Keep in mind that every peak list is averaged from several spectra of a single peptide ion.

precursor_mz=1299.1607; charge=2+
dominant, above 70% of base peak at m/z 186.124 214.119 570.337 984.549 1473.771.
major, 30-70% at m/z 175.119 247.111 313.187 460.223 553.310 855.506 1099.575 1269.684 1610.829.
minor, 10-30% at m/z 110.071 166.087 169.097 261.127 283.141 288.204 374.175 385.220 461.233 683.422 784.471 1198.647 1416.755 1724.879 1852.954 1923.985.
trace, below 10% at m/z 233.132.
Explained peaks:
- 175.119: y1
- 288.204: y2
- 570.337: y5
- 683.422: y6
- 784.471: y7
- 855.506: y8
- 984.549: y9
- 1099.575: y10
- 1198.647: y11
- 1269.684: y12
- 1416.755: y13
- 1473.771: y14
- 1610.829: y15
- 1724.879: y16
- 1923.985: y18
- 214.119: b2
- 313.187: b3
- 460.223: b4
- 385.220: y3-NH3
- 553.310: y5-NH3
- 186.124: a2
- 169.097: int. PA
- 233.132: int. M[Oxidation]I-CO
- 247.111: int. VM[Oxidation]
- 261.127: int. M[Oxidation]I
- 283.141: int. PAN
- 110.071: imm. H
- 461.233: b4 isotope
Sequence: NVVM[Oxidation]ITAQNHGFAVDEATLPANLR
Chance of being right: 0.99
PTMs: oxidation on M4; Chemical formula: C112H181N33O36S; Monoisotopic mass: 2596.3068 Da; Intensity explained: 96%; From protein: Carbamoyl phosphate synthase small chain (carA, P0A6F1); Location: 303-326; Residues whose order the peaks leave open: N1-V2, I5-T6, A7-Q8, P20-N22

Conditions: The material is from Escherichia coli. Fragmentation was done with HCD.